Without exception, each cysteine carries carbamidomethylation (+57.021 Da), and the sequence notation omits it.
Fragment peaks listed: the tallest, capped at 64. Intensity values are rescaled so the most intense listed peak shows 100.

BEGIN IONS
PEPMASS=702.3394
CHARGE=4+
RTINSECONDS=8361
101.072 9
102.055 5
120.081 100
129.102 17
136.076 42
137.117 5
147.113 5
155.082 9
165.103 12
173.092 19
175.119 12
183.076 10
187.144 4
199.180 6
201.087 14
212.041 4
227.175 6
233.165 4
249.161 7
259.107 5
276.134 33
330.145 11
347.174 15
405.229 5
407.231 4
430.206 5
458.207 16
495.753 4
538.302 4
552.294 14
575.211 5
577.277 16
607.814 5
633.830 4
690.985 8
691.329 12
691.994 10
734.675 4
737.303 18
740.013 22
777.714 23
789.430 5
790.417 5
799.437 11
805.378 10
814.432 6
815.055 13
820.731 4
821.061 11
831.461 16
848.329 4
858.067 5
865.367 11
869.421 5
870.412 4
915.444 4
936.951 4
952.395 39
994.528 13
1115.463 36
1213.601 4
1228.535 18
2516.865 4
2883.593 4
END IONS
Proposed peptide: EAFQLFDRTGDGKILYSQCGDVMR (confident)
Precursor mass error: +2.5 ppm
Share of listed intensity explained: 66%
From protein: Myosin light polypeptide 6 (MYL6, P60660)
Species: Homo sapiens
Observed mass: 2805.328 Da
Stretches of unproven order: E1-A2, F3-Q4, D7-I14, G20-D21, V22-M23
Peak identities: 101.072 -> immonium Q; 102.055 -> a1; 120.081 -> immonium F; 136.076 -> immonium Y; 173.092 -> a2; 175.119 -> y1; 183.076 -> b2-H2O; 199.180 -> int(IL-CO); 201.087 -> b2; 227.175 -> int(IL); 276.134 -> int(FQ); 330.145 -> b3-H2O; 347.174 -> int(AFQ); 405.229 -> y3; 430.206 -> int(DRTG); 458.207 -> b4-H2O; 577.277 -> y5; 690.985 -> y18 3+; 737.303 -> y6; 740.013 -> y19 3+; 777.714 -> y20 3+; 848.329 -> y7-NH3; 865.367 -> y7; 869.421 -> y22 3+; 952.395 -> y8; 1115.463 -> y9; 1228.535 -> y10

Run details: Origin (species): Homo sapiens. Conditions of this sample: material: prostate tissue, FFPE radical prostatectomy; extract: whole cell protein extract, FASP digest; method: super-SILAC spike-in, SAX fractionation, Q Exactive. The peptides result from digestion with trypsin. The peptide ions were fragmented by HCD.